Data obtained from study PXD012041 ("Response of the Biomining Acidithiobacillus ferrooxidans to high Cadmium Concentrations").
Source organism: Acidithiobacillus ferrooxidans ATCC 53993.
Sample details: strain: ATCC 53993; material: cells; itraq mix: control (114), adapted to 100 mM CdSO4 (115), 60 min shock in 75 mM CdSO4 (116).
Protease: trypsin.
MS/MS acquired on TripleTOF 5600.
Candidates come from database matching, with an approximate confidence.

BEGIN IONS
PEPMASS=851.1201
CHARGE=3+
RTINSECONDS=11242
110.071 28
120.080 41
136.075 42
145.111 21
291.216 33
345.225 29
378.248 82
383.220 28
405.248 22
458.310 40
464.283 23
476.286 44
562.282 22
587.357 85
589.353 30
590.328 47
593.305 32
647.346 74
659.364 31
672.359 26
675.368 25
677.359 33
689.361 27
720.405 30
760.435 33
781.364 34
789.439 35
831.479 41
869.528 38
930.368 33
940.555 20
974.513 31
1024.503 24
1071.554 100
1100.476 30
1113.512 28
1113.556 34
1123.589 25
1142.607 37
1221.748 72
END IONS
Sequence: (+144.10)-TFAEMGC(+45.99)VAVMPLAAPIGSGLGIR
Posterior probability: 0.90
Could also be: -
Mods: an iTRAQ 4-plex tag on the N-terminus and methylthio (MMTS) blocking on C7 | Error: +16.9 ppm | Organism: Acidithiobacillus ferrooxidans | Measured neutral mass: 2550.338 Da | Residues whose order the peaks leave open: T1-E4, M5-G6, V8-A9, V10-M11, P12-A14, P16-G20, G22-R24
Ions assigned:
120.080,imm. F
145.111,intact tag
345.225,y3
458.310,y4
593.305,b4
781.364,b6
869.528,y9
930.368,b7
940.555,y10
1100.476,b9
1221.748,y13